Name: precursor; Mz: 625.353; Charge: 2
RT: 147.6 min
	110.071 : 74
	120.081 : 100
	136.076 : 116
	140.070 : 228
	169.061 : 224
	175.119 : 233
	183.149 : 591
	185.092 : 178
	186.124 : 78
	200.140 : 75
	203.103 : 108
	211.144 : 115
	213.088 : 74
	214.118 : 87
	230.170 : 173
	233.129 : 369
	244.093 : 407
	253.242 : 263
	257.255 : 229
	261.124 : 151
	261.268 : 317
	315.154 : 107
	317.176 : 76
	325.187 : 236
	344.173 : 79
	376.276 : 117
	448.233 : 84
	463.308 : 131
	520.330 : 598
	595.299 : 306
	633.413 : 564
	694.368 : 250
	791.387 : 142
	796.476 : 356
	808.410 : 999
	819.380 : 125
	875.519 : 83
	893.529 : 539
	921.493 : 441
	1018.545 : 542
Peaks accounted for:
m/z 520.330: y3
m/z 633.413: y4
m/z 893.529: y6
m/z 244.093: b3
m/z 796.476: y5
m/z 325.187: GGIP internal
m/z 169.061: b2-H2O
m/z 230.170: whole tag
m/z 463.308: y2
m/z 376.276: y1
m/z 136.076: imm(Y)
m/z 875.519: y6-H2O
Peptide: [+42.0106]-SGGIPYLGSK[+229.1629]
Est. probability: 99%
Not ruled out: none
Mods: acetylation on the N-terminus and a TMT 6/10/11-plex tag on K10 | Monoisotopic mass: 1248.6917 Da | Taxon: Mytilus galloprovincialis | Neutral mass: 1248.691 Da | Order taken from the database: S1-G3

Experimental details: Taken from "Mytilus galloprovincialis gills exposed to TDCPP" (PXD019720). The sample was sourced from Mytilus galloprovincialis. Experimental condition: run type: fraction series; material: gills; mixed conditions: control, solvent control (acetone) and TDCPP 10 µg/L at 7 and 28 days; extract: high pH reversed-phase peptide fraction; fraction: fraction 4. Protease used: trypsin. Note that the instrument was LTQ Orbitrap Elite.